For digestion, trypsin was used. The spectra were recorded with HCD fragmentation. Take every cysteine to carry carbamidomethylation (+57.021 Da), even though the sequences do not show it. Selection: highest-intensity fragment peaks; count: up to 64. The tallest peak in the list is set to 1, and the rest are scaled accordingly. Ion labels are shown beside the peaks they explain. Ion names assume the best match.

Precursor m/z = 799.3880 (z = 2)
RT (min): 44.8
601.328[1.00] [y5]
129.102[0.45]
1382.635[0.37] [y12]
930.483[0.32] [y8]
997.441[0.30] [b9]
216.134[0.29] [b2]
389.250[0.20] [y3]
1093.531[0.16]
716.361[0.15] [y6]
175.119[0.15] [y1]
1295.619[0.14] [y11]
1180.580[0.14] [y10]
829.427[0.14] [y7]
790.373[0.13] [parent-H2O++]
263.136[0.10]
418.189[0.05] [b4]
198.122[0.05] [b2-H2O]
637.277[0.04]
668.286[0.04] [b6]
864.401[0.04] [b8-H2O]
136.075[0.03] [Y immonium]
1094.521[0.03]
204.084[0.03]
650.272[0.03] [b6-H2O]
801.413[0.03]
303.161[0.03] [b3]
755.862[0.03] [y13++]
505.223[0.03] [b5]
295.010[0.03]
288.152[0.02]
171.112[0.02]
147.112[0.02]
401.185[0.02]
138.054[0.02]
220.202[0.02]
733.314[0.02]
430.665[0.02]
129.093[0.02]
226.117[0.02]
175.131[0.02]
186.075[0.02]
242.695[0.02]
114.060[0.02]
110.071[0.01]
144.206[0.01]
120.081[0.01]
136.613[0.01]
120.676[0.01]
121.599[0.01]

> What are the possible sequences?
SKSDSYTLDPDTLR [confident]

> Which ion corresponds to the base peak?
m/z 601.328 corresponds to y5, i.e. the last 5 residues (PDTLR), charge 1+.

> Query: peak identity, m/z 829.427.
The peak at m/z 829.427 is the ion y7, which here means the last 7 residues (LDPDTLR), charge 1+.